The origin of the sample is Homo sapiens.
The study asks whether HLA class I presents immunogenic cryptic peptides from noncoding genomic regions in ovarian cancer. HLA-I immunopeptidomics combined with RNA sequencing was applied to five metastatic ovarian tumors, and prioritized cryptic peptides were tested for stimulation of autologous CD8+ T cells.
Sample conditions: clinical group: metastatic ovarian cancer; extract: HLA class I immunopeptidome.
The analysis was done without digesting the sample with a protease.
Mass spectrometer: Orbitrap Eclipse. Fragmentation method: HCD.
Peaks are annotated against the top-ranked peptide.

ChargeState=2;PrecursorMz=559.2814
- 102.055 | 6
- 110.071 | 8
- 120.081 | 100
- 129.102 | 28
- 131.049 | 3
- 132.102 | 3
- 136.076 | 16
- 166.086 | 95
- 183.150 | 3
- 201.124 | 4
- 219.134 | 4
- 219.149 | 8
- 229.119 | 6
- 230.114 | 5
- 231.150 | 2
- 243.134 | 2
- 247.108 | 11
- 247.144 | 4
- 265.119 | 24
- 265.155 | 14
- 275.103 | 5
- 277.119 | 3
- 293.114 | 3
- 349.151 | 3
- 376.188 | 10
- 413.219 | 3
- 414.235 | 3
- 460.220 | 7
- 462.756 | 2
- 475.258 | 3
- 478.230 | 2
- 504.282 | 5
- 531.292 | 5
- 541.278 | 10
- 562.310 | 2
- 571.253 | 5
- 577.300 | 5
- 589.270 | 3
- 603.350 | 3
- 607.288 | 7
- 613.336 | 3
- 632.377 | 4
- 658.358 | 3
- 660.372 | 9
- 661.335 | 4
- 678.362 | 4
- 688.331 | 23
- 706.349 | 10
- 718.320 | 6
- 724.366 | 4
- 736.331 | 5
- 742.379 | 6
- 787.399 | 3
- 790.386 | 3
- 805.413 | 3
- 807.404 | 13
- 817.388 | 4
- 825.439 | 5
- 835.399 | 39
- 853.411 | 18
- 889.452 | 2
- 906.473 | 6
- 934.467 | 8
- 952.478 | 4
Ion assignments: imm F 120.081, y1 166.086, b7-H2O 835.399, a2 265.119, b6-H2O 688.331, b7 853.411, imm Y 136.076, y2 265.155, internal VEF 376.188, b8-H2O 934.467, b4-H2O 460.220, internal VE 229.119, a1 102.055, b5 577.300, b2-H2O 275.103, internal KVEF 504.282, b8 952.478, y2-H2O 247.144, internal VE-CO 201.124, internal GKVE 414.235, internal EF 277.119, internal VEFV 475.258, b2 293.114, b4 478.230
Likeliest peptide: EYGKVEFVF - almost certain
PTMs: none
Monoisotopic mass: 1116.5492 Da
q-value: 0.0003
Source protein: Tensin-1 (TNS1, Q9HBL0)
Precursor neutral mass: 1116.548 Da